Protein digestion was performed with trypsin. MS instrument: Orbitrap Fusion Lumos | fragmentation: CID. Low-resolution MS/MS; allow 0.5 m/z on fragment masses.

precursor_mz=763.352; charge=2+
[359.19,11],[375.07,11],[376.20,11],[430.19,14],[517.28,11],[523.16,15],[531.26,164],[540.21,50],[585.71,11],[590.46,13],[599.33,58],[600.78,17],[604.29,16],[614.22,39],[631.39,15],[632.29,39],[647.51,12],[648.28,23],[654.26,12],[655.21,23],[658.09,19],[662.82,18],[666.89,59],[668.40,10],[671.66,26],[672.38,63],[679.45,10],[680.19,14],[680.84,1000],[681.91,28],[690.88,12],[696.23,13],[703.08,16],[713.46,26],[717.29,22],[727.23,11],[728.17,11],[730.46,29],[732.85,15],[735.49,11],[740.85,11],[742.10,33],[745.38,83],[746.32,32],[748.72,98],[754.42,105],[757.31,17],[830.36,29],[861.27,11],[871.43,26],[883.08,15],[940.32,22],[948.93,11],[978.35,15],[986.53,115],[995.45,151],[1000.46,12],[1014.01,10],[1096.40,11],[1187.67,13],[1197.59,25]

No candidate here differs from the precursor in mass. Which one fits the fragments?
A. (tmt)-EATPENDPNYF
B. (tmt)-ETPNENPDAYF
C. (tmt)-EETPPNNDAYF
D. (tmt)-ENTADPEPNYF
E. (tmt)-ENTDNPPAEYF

Answer A: (tmt)-EATPENDPNYF. Matched b and y ions by option: 11 for A, 3 for B, 2 for C, 4 for D and 2 for E.

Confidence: 0.99
Ions assigned:
531.26  b3
540.21  y4
655.21  y5
754.42  prec-H2O++
871.43  b6
986.53  b7
995.45  y8
1197.59  b9